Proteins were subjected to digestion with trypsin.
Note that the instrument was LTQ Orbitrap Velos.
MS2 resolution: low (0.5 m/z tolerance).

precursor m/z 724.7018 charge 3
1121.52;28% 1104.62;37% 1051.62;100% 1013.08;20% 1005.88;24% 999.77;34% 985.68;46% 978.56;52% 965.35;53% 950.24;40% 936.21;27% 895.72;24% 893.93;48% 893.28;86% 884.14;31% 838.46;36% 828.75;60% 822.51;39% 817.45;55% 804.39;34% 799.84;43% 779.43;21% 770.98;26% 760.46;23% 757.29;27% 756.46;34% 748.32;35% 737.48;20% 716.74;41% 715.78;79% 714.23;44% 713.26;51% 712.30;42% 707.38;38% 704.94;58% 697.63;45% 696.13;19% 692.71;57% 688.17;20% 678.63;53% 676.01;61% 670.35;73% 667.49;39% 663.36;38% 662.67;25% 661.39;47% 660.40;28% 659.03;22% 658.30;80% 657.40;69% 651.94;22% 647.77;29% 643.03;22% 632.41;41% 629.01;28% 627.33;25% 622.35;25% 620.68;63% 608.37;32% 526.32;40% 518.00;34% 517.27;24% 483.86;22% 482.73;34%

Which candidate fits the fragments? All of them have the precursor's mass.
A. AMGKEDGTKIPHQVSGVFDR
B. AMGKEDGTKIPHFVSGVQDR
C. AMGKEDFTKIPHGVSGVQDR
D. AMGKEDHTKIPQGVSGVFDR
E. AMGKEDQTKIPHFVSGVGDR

C
b and y ion matches: 9 for A, 11 for B, 18 for C, 11 for D and 9 for E.

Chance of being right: 99%
Marked peaks:
y6 661.39
y7 +V 760.46
y8 +G 817.45
y10 +PH 1051.62
y10^2+ 526.32
y13^2+ +TKI 697.63
y14^2+ +F 770.98
y16^2+ +ED 893.28
y18^2+ +GK 985.68
b6 632.41
b7 +F 779.43
b10 +TKI 1121.52
b12^2+ +PH 678.63
b14^2+ +GV 756.46
b15^2+ +S 799.84
b19^2+ 999.77
y4 or b5 517.27
y15^2+ or b16^2+ 828.75